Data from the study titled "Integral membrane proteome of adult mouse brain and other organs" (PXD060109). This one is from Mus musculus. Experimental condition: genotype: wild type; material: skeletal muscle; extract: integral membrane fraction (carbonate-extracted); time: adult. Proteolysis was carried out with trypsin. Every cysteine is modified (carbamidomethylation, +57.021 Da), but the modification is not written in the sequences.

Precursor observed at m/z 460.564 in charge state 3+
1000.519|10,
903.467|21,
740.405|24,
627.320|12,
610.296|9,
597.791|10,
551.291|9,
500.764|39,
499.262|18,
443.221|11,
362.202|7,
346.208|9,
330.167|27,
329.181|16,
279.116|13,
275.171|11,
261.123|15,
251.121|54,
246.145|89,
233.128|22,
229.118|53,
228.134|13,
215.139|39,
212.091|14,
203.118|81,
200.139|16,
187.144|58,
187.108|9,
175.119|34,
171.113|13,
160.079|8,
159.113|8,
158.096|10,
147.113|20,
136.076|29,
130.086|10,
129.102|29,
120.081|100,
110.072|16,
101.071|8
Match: FMTPYIQHSQK [0.99]
PTMs: none; Formula: C63H94N16O17S; Calculated monoisotopic mass: 1378.6704 Da; Cleavages seen: 9 of 10; Residues whose order the peaks leave open: F1-M2
Explained peaks:
| m/z | ion |
|---|---|
| 147.113 | y1 |
| 275.171 | y2 |
| 362.202 | y3 |
| 499.262 | y4 |
| 627.320 | y5 |
| 740.405 | y6 |
| 903.467 | y7 |
| 1000.519 | y8 |
| 500.764 | y8^2+ |
| 551.291 | y9^2+ |
| 279.116 | b2 |
| 129.102 | y1-H2O |
| 130.086 | y1-NH3 |
| 610.296 | y5-NH3 |
| 251.121 | a2 |
| 233.128 | internal-PY-CO |
| 261.123 | internal-PY |
| 101.071 | Imm-Q |
| 110.072 | Imm-H |
| 120.081 | Imm-F |
| 136.076 | Imm-Y |